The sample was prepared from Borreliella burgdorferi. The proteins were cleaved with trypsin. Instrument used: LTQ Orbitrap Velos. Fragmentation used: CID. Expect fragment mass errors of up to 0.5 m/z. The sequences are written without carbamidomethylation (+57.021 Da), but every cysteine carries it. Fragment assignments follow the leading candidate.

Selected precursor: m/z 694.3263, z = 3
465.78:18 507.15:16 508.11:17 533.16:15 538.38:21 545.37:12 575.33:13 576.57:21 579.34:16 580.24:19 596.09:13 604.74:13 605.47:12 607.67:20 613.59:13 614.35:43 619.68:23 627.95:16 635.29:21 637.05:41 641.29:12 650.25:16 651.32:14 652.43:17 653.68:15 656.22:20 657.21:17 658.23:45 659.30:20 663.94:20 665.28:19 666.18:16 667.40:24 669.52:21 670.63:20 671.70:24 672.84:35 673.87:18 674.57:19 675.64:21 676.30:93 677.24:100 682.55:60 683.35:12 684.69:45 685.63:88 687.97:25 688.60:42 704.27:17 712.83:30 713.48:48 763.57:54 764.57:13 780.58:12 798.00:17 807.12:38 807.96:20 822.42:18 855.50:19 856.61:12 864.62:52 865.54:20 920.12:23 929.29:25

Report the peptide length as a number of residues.
Its length is 17 residues.

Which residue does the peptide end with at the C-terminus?
It is arginine (R).

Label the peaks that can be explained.
- 545.37: y4
- 669.52: y10^2
- 712.83: y11^2
- 763.57: y12^2
- 807.12: y13^2
- 864.62: y14^2
- 688.60: parent-H2O^3

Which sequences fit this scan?
[-17.0265]-QIEDSTSEYDKEKLQER
Assignment confidence: 99%
Could also be: none